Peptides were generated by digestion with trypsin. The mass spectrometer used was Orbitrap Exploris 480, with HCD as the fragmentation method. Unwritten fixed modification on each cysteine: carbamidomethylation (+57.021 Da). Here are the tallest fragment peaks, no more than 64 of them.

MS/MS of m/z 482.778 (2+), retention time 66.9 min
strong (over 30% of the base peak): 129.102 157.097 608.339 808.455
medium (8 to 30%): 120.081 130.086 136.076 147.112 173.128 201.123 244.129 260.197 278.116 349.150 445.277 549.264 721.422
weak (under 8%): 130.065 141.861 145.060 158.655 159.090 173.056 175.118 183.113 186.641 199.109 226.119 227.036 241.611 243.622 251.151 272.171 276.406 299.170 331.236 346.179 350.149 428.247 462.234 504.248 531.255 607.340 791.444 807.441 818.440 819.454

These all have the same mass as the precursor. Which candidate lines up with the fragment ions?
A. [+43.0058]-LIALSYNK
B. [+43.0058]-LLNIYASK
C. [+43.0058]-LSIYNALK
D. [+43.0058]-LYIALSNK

Choice C, [+43.0058]-LSIYNALK.

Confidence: 90%
Identified fragments: 147.112 -> y1 | 260.197 -> y2 | 331.236 -> y3 | 445.277 -> y4 | 608.339 -> y5 | 721.422 -> y6 | 808.455 -> y7 | 157.097 -> b1 | 244.129 -> b2 | 818.440 -> b7 | 130.086 -> y1-NH3 | 428.247 -> y4-NH3 | 226.119 -> b2-H2O | 129.102 -> a1 | 173.128 -> internal SI-CO | 183.113 -> internal SI-H2O | 201.123 -> internal SI | 278.116 -> internal YN | 299.170 -> internal NAL | 349.150 -> internal YNA | 462.234 -> internal IYNA | 136.076 -> imm(Y)